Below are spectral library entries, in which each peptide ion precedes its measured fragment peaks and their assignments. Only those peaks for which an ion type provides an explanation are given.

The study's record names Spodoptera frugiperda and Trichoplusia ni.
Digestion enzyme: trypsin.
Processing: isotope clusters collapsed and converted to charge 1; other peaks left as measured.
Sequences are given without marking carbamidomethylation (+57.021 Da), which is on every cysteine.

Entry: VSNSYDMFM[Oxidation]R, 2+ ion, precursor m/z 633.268
136.076 82 Imm-Y
159.113 350 a2
169.097 37 b2-H2O
174.088 138 internal SN-CO
175.119 152 y1
184.072 57 internal SN-H2O
187.108 287 b2
202.082 313 internal SN
223.108 64 internal SY-CO
251.102 37 internal SY
258.156 34 y2-CH4SO
271.104 87 internal SNS-H2O
283.140 82 b3-H2O
289.115 102 internal SNS
301.151 76 b3
322.155 98 y2
348.121 36 internal SYD-H2O
366.132 36 internal SYD
370.172 87 b4-H2O
388.183 75 b4
405.224 140 y3-CH4SO
469.223 260 y3
474.191 44 y7-H2O²⁺
531.215 48 y8-H2O²⁺
531.709 39 y8-NH3²⁺
536.266 422 y4-CH4SO
574.731 37 y9-H2O²⁺
600.264 502 y4
651.293 699 y5-CH4SO
697.282 35 y5-H2O
715.290 999 y5
814.355 707 y6-CH4SO
878.354 807 y6
901.388 842 y7-CH4SO
947.376 106 y7-H2O
965.387 774 y7
1015.432 785 y8-CH4SO
1061.417 39 y8-H2O
1062.407 140 y8-NH3
1079.431 528 y8
1102.464 800 y9-CH4SO
1148.453 65 y9-H2O
1149.438 276 y9-NH3
1166.462 617 y9
Chance of being right: 99%

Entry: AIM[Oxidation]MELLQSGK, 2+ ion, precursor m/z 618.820
129.102 88 y1-H2O
147.113 108 y1
157.134 623 a2
185.129 348 b2
204.135 77 y2
216.098 56 internal QS
279.084 77 internal M[Oxidation]M
291.166 276 y3
332.164 250 b3
402.200 84 y4-NH3
408.128 101 internal M[Oxidation]ME
419.226 244 y4
532.310 330 y5
586.820 78 precursor-CH4SO²⁺
645.394 381 y6
774.438 391 y7
905.478 999 y8
988.519 356 y9-CH4SO
1052.506 544 y9
Chance of being right: 99%